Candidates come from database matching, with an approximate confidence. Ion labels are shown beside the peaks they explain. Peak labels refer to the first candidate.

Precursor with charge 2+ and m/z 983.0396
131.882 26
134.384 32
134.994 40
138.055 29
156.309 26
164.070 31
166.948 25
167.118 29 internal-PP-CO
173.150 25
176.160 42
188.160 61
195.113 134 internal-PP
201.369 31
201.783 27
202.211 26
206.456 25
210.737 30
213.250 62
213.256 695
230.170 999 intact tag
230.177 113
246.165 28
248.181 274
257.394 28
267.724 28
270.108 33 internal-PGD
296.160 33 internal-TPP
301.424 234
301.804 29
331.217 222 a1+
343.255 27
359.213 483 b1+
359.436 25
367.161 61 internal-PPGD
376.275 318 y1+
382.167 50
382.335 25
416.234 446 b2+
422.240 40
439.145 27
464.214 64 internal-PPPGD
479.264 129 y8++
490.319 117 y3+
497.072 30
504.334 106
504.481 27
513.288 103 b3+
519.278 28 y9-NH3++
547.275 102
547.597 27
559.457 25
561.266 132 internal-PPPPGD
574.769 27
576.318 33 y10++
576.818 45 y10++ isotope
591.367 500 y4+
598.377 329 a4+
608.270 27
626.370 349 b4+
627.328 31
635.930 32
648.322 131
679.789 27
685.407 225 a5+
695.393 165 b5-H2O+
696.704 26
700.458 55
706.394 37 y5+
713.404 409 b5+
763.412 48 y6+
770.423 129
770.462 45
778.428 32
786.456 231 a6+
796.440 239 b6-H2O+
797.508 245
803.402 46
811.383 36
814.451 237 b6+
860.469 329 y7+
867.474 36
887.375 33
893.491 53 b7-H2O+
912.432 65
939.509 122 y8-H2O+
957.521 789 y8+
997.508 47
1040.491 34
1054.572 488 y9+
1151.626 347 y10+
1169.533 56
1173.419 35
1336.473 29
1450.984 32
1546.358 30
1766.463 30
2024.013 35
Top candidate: [+229.1629]-EGPLSTPPPPGDTGGK[+229.1629] - high
PTMs: a TMT 6/10/11-plex tag on the N-terminus and a TMT 6/10/11-plex tag on K16
Monoisotopic mass: 1964.0621 Da
Error: +1.3 ppm
Intensity explained: 68%
From protein: AP-4 complex accessory subunit RUSC1 (Rusc1, Q8BG26)
Position in protein: 34-49
Residues the ladder does not order: none
Likely interfering peptide: [+229.1629]-GEMTYTQEPPVQK[+229.1629]/2 at m/z 983.52, with y2+ (504.334); b3+ (547.275); b4+ (648.322); y4+ (700.458); y5+ (797.508); b5+ (811.383); b6+ (912.432); b7+ (1040.491); b8+ (1169.533)

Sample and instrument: The biological source of the sample is Mus musculus. Experimental condition: run type: fraction series; material: hippocampus; time: 12 months of age; extract: RIPA-insoluble fraction (8 M urea, 2% SDS); tmt mix: wild type and N40K transgenic; fraction: 34. Digestion enzyme: trypsin. Mass spectrometer: Q Exactive HF. Fragmentation method: HCD.